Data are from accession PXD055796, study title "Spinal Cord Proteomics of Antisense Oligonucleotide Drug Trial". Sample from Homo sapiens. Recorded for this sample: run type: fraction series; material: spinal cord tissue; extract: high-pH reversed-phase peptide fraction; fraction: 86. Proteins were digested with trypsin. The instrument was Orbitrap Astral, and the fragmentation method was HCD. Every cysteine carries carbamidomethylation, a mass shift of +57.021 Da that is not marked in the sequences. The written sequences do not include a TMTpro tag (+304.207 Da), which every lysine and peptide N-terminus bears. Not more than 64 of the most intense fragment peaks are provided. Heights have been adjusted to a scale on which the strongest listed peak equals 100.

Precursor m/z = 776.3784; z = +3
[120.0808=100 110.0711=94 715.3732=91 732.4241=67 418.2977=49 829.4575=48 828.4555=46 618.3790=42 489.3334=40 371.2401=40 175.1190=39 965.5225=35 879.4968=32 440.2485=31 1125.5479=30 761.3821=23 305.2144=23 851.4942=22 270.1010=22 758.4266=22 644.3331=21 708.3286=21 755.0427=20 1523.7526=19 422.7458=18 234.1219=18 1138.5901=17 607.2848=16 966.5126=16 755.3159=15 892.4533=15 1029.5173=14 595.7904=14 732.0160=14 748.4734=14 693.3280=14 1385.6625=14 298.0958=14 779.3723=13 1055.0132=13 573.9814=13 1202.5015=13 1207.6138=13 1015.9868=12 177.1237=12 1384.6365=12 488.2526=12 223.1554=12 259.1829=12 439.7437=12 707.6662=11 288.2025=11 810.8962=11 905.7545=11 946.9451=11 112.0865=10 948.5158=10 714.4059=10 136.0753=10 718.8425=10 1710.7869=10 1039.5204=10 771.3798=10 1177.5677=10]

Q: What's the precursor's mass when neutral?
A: Applying (m/z − 1.00728) × 3 yields 2326.113 Da.

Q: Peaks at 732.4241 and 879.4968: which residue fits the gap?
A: The peaks are 147.0727 apart, matching phenylalanine (F) with residue mass 147.0684.

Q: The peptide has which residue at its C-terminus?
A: Arginine, R.

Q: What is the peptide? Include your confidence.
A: LAENFCVCHLATGDM[+15.9949]LR - near certain, 99%

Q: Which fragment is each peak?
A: {"Imm-H": 110.0711, "Imm-R-NH3": 112.0865, "Imm-F": 120.0808, "y1": 175.1190, "CH-CO internal": 270.1010, "y2": 288.2025, "CH internal": 298.0958, "cleaved tag": 305.2144, "y3-CH4SO": 371.2401, "b1": 418.2977, "b2": 489.3334, "y5": 607.2848, "b3": 618.3790, "y6-CH4SO": 644.3331, "y6": 708.3286, "b4-H2O": 714.4059, "y7-CH4SO": 715.3732, "b4": 732.4241, "prec-CH4SO^3": 755.0427, "y7": 779.3723, "y8-CH4SO": 828.4555, "y8-CH4SO iso1": 829.4575, "a5": 851.4942, "b5": 879.4968, "y8": 892.4533, "b14^2": 946.9451, "y9-CH4SO": 965.5225, "y9": 1029.5173, "b6": 1039.5204, "y10-CH4SO": 1125.5479, "b7": 1138.5901}

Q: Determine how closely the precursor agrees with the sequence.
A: Calculation gives m/z 776.3804, hence an error of -2.5 ppm.

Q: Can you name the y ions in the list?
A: y1, y2, y5, y6, y7, y8 and y9.